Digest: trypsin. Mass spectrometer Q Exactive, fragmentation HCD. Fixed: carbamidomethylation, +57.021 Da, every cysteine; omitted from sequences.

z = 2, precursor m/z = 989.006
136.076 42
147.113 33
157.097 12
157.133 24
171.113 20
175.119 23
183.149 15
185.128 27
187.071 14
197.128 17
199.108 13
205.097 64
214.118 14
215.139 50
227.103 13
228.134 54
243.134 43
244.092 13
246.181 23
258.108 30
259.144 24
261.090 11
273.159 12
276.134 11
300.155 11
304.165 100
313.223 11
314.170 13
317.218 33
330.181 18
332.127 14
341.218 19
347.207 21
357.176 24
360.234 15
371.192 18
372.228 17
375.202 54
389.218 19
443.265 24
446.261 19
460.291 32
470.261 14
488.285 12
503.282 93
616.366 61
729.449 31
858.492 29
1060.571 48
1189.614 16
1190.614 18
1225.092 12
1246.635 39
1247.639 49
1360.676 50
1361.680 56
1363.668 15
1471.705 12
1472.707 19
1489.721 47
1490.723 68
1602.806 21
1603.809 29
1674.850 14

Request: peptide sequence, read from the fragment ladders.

Since the precursor at m/z 989.006 has charge 2+, its neutral mass is 1975.997 Da.

y ions: C-terminus first, starting mass water plus a proton (19.018):
y1 147.113: +128.095 = K
y2 246.181: +99.068 = V
y3 317.218: +71.037 = A
y4 446.261: +129.043 = E
y5 503.282: +57.021 = G
y6 616.366: +113.084 = L/I
y7 729.449: +113.083 = L/I
y8 858.492: +129.043 = E
y10 1060.571: +202.079 = a gap (could be A + M, or T + T, in either order)
y11 1189.614: +129.043 = E
y12 1246.635: +57.021 = G
y13 1360.676: +114.041 = N
y14 1489.721: +129.045 = E
y15 1602.806: +113.085 = L/I
Gap from the last y ion to MH+: 374.20 = a stretch that the mass alone does not identify

Reading the b ions from the N-terminus, with a proton (1.007) as the start:
b2 205.097: +204.090 = a gap (could be F + G, in either order)
b3 304.165: +99.068 = V
b4 375.202: +71.037 = A
b5 488.285: +113.083 = L/I

That gives [204.090]VALENGE[202.079]ELLGEAVK; these steps do not settle the rest. Mass does not tell L from I, so L stands for either.

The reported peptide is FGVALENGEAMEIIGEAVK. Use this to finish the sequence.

204.090 = FG (calculated 204.090)
202.079 = AM (calculated 202.078)
Calculated mass 1975.992 Da; observed 1975.997 Da.

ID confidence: 0.99
Matched peaks: 147.113 -> y1, 157.097 -> int(GV), 157.133 -> int(AL-CO), 171.113 -> int(VA), 185.128 -> int(AL), 187.071 -> int(GE), 205.097 -> b2, 215.139 -> int(LE-CO), 228.134 -> int(GVA), 243.134 -> int(LE), 244.092 -> int(EN), 246.181 -> y2, 258.108 -> int(GEA), 261.090 -> int(ME), 300.155 -> int(IGE), 304.165 -> b3, 314.170 -> int(ALE), 317.218 -> y3, 332.127 -> int(EAM), 341.218 -> int(GVAL), 347.207 -> a4, 357.176 -> int(LEN), 371.192 -> int(IGEA), 375.202 -> b4, 446.261 -> y4, 460.291 -> a5, 488.285 -> b5, 503.282 -> y5, 616.366 -> y6, 729.449 -> y7, 858.492 -> y8, 1060.571 -> y10, 1189.614 -> y11, 1190.614 -> y11 isotope, 1246.635 -> y12, 1247.639 -> y12 isotope, 1360.676 -> y13, 1361.680 -> y13 isotope, 1471.705 -> y14-H2O, 1472.707 -> y14-H2O isotope, 1489.721 -> y14, 1490.723 -> y14 isotope, 1602.806 -> y15, 1603.809 -> y15 isotope